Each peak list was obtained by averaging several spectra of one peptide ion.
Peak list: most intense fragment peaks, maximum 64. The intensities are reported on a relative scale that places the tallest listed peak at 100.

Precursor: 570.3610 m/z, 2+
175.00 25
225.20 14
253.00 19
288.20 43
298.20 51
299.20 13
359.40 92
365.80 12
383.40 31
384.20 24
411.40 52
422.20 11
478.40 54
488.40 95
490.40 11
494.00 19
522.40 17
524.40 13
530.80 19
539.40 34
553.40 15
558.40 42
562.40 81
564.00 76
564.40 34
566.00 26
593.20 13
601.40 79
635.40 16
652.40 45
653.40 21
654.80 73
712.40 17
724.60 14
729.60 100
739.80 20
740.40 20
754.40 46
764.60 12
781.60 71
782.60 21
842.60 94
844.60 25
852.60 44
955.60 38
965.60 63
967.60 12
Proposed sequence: ALLLQLEALR, probability 99%
Modified residues: none; Elemental formula: C52H94N14O14; Share of listed intensity explained: 62%
Marked peaks: 729.60 y6, 488.40 y4, 842.60 y7, 359.40 y3, 601.40 y5, 781.60 b7, 965.60 b9, 478.40 y8 2+, 411.40 b4, 298.20 b3, 652.40 b6, 852.60 b8, 288.20 y2, 955.60 y8, 539.40 b5, 175.00 y1, 653.40 b6 13C, 782.60 b7 13C, 712.40 y6-NH3, 522.40 b5-NH3, 635.40 b6-NH3, 764.60 b7-NH3, 422.20 y7 2+

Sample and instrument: Species of origin: Danio rerio. The fragmentation method was CID. Expect fragment mass errors of up to 0.5 m/z.